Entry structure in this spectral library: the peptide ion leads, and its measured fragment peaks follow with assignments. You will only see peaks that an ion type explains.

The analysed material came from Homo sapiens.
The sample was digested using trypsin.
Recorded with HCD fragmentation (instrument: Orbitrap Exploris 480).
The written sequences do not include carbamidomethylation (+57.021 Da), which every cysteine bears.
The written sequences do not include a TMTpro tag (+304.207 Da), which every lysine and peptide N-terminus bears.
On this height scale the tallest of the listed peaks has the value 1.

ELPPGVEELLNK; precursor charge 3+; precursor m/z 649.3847
mz 155.081 abund 0.022 = PG internal;
mz 201.123 abund 0.026 = VE-CO internal;
mz 215.139 abund 0.030 = EL-CO internal;
mz 229.118 abund 0.053 = VE internal;
mz 231.097 abund 0.042 = EE-CO internal;
mz 241.081 abund 0.090 = EE-H2O internal;
mz 243.133 abund 0.020 = EL internal;
mz 252.134 abund 0.122 = PPG internal;
mz 254.149 abund 0.022 = PGV internal;
mz 259.092 abund 0.184 = EE internal;
mz 305.214 abund 0.134 = whole tag;
mz 351.202 abund 0.062 = PPGV internal;
mz 358.160 abund 0.033 = VEE internal;
mz 372.175 abund 0.021 = EEL internal;
mz 383.192 abund 0.061 = PGVE internal;
mz 406.261 abund 0.026 = a1;
mz 434.256 abund 0.257 = b1;
mz 451.319 abund 0.302 = y1;
mz 480.244 abund 0.150 = PPGVE internal;
mz 512.234 abund 0.039 = PGVEE internal;
mz 519.345 abund 0.058 = a2;
mz 529.328 abund 0.037 = b2-H2O;
mz 547.340 abund 1.000 = b2;
mz 565.361 abund 0.703 = y2;
mz 609.287 abund 0.144 = PPGVEE internal;
mz 644.392 abund 0.165 = b3;
mz 661.419 abund 0.046 = y3-NH3;
mz 678.445 abund 0.352 = y3;
mz 791.529 abund 0.073 = y4;
mz 798.466 abund 0.679 = b5;
mz 869.539 abund 0.046 = a6;
mz 897.534 abund 0.286 = b6;
mz 920.571 abund 0.030 = y5;
mz 1026.577 abund 0.083 = b7;
mz 1049.611 abund 0.018 = y6;
mz 1155.620 abund 0.144 = b8
Confidence: 99%

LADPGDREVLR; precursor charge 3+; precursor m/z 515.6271
mz 112.087 abund 0.021 = imm(R-NH3);
mz 158.092 abund 0.028 = y1-NH3;
mz 175.119 abund 0.168 = y1;
mz 271.176 abund 0.013 = y2-NH3;
mz 288.203 abund 0.011 = y2;
mz 305.214 abund 0.036 = whole tag;
mz 336.710 abund 0.106 = y5++;
mz 387.271 abund 0.017 = y3;
mz 390.303 abund 0.016 = a1;
mz 394.224 abund 0.013 = y6++;
mz 418.298 abund 0.043 = b1;
mz 422.734 abund 0.013 = y7++;
mz 426.208 abund 0.014 = PGDR internal;
mz 462.256 abund 0.016 = y8-H2O++;
mz 462.747 abund 0.139 = y8-NH3++;
mz 471.261 abund 1.000 = y8++;
mz 489.334 abund 0.034 = b2;
mz 498.301 abund 0.012 = y4-H2O;
mz 555.251 abund 0.016 = PGDRE internal;
mz 604.361 abund 0.327 = b3;
mz 654.318 abund 0.031 = PGDREV internal;
mz 655.387 abund 0.017 = y5-NH3;
mz 770.414 abund 0.018 = y6-NH3;
mz 827.434 abund 0.096 = y7-NH3;
mz 924.487 abund 0.037 = y8-NH3;
mz 941.516 abund 0.010 = y8
Confidence: 99%